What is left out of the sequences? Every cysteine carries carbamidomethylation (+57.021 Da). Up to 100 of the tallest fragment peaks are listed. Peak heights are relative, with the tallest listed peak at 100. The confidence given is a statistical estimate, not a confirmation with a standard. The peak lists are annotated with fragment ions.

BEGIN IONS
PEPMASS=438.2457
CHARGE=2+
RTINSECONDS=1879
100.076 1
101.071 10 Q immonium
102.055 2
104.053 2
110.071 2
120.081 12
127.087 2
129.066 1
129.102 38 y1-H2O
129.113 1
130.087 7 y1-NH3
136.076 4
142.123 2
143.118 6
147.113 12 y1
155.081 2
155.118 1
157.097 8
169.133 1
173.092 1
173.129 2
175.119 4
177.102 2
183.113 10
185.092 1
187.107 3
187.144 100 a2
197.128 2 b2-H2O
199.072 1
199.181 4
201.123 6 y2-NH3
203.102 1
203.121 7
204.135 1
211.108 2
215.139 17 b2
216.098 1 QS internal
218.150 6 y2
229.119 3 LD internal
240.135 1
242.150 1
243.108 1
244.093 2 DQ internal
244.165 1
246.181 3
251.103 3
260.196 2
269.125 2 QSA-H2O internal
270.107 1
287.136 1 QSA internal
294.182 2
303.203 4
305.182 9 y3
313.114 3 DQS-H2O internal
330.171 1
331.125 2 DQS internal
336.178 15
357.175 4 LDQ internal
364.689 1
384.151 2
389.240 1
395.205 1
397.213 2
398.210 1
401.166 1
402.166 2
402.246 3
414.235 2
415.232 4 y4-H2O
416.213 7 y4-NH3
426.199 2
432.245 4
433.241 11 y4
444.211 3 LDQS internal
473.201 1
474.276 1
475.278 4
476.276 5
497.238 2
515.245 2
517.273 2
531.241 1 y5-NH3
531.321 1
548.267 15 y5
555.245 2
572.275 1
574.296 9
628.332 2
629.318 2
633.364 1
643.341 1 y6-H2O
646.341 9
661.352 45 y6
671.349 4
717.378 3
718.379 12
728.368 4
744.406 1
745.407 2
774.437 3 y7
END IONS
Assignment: TLLDQSAK - 99%
Elemental formula: C37H66N10O14
Mass error: +1.0 ppm
Protein match: Dual oxidase maturation factor 2 (DUOXA2, Q1HG44)
Observed mass: 874.477 Da

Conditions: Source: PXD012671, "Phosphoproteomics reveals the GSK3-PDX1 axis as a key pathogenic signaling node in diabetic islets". Organisms in this study: Homo sapiens and Mus musculus. Experimental condition: material: pancreatic islets. The proteins underwent trypsin digestion. Fragmentation by HCD; spectra measured on Q Exactive.